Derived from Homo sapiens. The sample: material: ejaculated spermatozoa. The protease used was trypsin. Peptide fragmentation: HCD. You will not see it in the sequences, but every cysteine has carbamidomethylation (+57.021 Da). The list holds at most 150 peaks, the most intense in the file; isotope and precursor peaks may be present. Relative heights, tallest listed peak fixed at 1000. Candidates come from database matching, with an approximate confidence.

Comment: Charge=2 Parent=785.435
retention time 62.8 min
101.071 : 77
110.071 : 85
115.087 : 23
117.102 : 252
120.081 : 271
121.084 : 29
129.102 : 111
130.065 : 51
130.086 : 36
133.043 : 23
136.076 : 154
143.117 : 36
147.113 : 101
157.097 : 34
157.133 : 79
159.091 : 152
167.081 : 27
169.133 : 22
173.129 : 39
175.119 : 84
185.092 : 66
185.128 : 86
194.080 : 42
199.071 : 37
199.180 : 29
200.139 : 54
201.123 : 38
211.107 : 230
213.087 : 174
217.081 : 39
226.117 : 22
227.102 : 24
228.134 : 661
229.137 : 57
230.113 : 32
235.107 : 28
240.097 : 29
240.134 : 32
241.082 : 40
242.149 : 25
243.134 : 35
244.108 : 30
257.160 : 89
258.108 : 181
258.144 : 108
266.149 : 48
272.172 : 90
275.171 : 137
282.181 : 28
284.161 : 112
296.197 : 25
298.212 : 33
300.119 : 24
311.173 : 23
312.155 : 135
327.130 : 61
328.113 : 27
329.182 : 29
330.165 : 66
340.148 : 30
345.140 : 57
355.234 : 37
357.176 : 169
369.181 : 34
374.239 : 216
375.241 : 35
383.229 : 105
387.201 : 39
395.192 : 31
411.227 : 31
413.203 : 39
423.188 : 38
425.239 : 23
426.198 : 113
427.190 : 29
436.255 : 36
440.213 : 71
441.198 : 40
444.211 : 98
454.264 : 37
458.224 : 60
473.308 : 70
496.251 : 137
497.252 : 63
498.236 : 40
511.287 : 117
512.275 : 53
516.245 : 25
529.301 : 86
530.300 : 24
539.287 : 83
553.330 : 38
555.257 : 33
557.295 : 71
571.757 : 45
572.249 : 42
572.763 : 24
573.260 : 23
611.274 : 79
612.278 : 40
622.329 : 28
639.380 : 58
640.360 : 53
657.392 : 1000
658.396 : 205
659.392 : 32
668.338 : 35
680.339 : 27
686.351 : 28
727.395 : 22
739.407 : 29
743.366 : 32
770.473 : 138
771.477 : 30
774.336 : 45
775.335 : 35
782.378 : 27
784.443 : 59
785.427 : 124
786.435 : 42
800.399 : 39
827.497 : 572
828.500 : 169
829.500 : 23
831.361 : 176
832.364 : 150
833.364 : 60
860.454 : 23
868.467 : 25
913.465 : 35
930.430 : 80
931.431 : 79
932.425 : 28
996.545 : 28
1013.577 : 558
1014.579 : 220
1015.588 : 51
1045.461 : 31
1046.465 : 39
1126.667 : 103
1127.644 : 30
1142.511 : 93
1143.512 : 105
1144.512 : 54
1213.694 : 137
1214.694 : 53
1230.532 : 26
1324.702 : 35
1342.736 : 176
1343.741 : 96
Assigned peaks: 101.07 (immonium Q) | 129.10 (y1-H2O) | 130.09 (y1-NH3) | 147.11 (y1) | 157.10 (internal PS-CO) | 159.09 (immonium W) | 167.08 (internal PS-H2O) | 173.13 (internal SL-CO) | 185.09 (internal PS) | 199.07 (internal ES-H2O) | 200.14 (a2) | 201.12 (internal SL) | 211.11 (b2-NH3) | 217.08 (internal ES) | 228.13 (b2) | 229.14 (b2 M+1) | 230.11 (internal QE-CO) | 240.10 (internal QE-H2O) | 244.11 (internal WG) | 257.16 (y2-H2O) | 258.11 (internal QE) | 258.14 (y2-NH3) | 266.15 (internal PSV-H2O) | 275.17 (y2) | 284.16 (internal PSV) | 312.16 (internal ESL-H2O) | 327.13 (internal QES-H2O) | 329.18 (a3) | 330.17 (internal ESL) | 340.15 (b3-NH3) | 345.14 (internal QES) | 357.18 (b3) | 374.24 (y3) | 375.24 (y3 M+1) | 383.23 (internal PSVV) | 387.20 (internal SLW) | 426.20 (b4-H2O) | 444.21 (b4) | 458.22 (internal QESL) | 473.31 (y4) | 511.29 (internal PSVVQ) | 516.25 (internal ESLW) | 529.30 (a5) | 530.30 (a5 M+1) | 539.29 (b5-H2O) | 557.30 (b5) | 639.38 (y6-H2O) | 640.36 (y6-NH3) | 657.39 (y6) | 658.40 (y6 M+1) | 743.37 (b6) | 770.47 (y7) | 771.48 (y7 M+1) | 782.38 (b7-H2O) | 800.40 (b7) | 827.50 (y8) | 828.50 (y8 M+1) | 829.50 (y8 M+2) | 996.55 (y9-NH3) | 1013.58 (y9) | 1014.58 (y9 M+1) | 1015.59 (y9 M+2) | 1126.67 (y10) | 1213.69 (y11) | 1214.69 (y11 M+1) | 1342.74 (y12) | 1343.74 (y12 M+1)
Call: VQESLWGLPSVVQK - 0.99
Chemical formula: C72H116N18O21; Monoisotopic mass: 1568.8562 Da; Source protein: Spermatogenesis-associated protein 31D1 (SPATA31D1, Q6ZQQ2); Position in protein: 632-645; Precursor neutral mass: 1568.855 Da; Residues the ladder does not order: V1-Q2, P9-S10